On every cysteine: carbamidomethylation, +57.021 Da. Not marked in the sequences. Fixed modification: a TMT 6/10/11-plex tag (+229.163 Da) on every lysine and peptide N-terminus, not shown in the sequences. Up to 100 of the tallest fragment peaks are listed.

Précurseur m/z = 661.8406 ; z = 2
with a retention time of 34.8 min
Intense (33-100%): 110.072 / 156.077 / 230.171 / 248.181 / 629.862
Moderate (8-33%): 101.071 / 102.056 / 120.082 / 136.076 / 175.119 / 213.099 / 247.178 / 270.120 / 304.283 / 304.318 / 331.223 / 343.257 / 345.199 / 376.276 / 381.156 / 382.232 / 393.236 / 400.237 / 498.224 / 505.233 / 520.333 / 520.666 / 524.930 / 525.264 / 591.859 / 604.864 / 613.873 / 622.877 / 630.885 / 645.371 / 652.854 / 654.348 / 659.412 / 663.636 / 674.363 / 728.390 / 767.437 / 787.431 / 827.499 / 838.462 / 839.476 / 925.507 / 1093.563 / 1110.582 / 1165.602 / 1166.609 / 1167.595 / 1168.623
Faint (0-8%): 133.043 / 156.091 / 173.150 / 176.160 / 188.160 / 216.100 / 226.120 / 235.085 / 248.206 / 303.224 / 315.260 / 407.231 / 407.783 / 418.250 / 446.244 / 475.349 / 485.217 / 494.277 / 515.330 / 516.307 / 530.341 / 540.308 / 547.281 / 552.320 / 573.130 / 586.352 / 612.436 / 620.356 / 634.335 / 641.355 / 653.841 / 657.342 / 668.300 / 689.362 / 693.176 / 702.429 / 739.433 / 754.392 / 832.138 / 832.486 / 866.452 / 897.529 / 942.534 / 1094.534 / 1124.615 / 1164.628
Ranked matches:
1) YFNLASQGGH | high, 99%
Mods: only the fixed ones
Elemental formula: C57[13C]4H88N15[15N]O17
Calculated monoisotopic mass: 1321.6618 Da
Bonds covered: 9 of 9
Precursor neutral mass: 1321.667 Da
Peak assignments:
156.077,y1
213.099,y2
270.120,y3
485.217,y5
393.236,b1
540.308,b2
654.348,b3
767.437,b4
838.462,b5
925.507,b6
1110.582,b8
1167.595,b9
381.156,y4-NH3
1093.563,b8-NH3
739.433,a4
446.244,internal FNLA
101.071,Imm-Q
110.072,Imm-H
120.082,Imm-F
136.076,Imm-Y
230.171,whole tag

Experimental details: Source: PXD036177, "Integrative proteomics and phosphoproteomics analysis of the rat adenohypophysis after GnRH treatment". This one is from Rattus norvegicus. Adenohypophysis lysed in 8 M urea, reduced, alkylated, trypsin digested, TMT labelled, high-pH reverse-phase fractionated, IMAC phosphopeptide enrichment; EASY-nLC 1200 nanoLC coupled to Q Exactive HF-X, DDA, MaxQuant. Sample details: material: adenohypophysis; multiplexed conditions: negative control and GnRH (gonadorelin) treated. The peptides come from proteins digested with trypsin. Tandem mass spectra were obtained by HCD.